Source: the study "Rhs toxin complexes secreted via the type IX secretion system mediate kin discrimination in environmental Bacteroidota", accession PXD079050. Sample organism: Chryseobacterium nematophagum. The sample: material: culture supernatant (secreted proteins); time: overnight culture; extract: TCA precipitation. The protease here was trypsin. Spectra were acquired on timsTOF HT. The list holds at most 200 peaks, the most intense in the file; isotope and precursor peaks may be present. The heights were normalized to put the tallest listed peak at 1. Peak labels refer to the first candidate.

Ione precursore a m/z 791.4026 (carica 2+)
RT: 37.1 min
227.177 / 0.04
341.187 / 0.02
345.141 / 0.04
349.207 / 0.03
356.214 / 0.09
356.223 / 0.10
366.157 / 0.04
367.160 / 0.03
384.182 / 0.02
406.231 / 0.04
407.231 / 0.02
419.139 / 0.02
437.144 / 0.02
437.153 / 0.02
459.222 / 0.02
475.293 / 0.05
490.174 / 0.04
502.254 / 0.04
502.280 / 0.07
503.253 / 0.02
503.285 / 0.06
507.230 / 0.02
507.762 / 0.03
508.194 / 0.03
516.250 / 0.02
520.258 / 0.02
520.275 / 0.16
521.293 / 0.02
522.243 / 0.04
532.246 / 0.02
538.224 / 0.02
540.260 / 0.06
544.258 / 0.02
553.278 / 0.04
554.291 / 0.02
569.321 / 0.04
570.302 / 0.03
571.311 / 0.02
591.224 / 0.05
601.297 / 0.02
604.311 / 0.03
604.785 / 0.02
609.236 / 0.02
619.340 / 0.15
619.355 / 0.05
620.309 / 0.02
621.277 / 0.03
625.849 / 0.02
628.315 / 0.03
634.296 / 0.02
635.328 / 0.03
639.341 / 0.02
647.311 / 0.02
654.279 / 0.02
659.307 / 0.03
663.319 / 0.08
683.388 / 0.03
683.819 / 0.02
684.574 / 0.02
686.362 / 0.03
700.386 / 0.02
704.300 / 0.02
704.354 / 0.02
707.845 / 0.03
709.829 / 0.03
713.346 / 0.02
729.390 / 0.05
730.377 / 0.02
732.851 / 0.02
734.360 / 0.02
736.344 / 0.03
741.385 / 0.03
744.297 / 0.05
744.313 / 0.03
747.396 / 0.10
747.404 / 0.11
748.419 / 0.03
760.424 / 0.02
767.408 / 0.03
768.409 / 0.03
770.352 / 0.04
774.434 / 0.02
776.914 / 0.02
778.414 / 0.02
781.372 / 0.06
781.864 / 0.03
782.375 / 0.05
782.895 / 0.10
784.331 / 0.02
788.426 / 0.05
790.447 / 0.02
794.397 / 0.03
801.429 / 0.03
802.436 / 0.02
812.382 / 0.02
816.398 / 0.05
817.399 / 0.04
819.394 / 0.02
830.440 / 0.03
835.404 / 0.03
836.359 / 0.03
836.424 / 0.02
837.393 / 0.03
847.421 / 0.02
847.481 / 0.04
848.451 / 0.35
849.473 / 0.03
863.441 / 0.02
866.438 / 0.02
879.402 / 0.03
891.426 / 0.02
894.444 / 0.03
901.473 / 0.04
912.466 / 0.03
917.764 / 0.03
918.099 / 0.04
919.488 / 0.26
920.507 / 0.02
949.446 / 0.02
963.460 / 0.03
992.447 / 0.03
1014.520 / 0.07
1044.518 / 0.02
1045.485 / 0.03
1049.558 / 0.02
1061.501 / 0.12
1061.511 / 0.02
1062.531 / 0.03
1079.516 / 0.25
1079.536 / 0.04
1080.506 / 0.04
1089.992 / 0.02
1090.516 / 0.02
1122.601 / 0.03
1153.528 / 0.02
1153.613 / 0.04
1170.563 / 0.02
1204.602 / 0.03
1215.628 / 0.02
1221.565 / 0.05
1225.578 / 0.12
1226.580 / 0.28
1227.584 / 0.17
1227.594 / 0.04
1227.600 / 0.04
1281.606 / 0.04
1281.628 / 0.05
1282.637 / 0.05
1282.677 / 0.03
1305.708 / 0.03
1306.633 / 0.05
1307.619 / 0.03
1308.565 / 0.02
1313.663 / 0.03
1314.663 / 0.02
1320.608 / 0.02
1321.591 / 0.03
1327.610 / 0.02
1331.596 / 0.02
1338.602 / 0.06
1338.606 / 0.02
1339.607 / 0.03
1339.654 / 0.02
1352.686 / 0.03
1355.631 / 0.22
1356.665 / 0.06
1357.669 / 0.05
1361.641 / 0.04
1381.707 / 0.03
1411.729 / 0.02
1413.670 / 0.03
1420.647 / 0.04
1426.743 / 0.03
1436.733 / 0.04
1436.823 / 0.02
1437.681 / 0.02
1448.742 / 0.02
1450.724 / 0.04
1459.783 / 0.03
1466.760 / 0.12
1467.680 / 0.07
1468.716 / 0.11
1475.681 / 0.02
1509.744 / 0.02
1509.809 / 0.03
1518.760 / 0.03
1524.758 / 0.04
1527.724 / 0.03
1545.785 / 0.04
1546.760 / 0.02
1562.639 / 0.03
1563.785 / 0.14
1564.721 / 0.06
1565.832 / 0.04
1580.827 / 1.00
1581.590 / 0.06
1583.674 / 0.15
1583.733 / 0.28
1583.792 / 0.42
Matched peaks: {"349.207": "y3 +TTK", "406.231": "y4 +G", "520.275": "y5 +N", "619.340": "y6 +V", "747.396": "y7 +Q", "848.451": "y8 +T", "919.488": "y9 +A", "1079.516": "y10 +C(cam)", "540.260": "y10++", "1226.580": "y11 +F", "1355.631": "y12 +E", "1468.716": "y13 +L", "227.177": "b2 +LL", "356.214": "b3 +E", "663.319": "b5 +FC(cam)", "734.360": "b6 +A", "835.404": "b7 +T", "963.460": "b8 +Q", "1062.531": "b9 +V", "502.254": "y5-H2O", "729.390": "y7-H2O", "730.377": "y7-NH3", "830.440": "y8-H2O", "901.473": "y9-H2O", "1061.501": "y10-H2O", "604.785": "y11-H2O++", "1338.602": "y12-NH3", "1450.724": "y13-H2O", "1044.518": "b9-H2O", "635.328": "a5", "782.895": "prec-NH3++", "419.139": "int(EFC(cam)-H2O)", "437.153": "int(EFC(cam))", "407.231": "y4 13C", "503.253": "y5-H2O 13C", "1227.584": "y11 13C", "1227.594": "y11 13C", "1339.607": "y12-NH3 13C"}
Proposed peptide: LLEFC(cam)ATQVNGTTK
Probability correct: 0.99
Mass error: +2.4 ppm
Bonds covered: 11 of 13
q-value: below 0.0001
Source protein: Lysine--tRNA ligase (lysS, A0A3M7L707)
Neutral mass: 1580.791 Da
Residues whose order the peaks leave open: T12-K14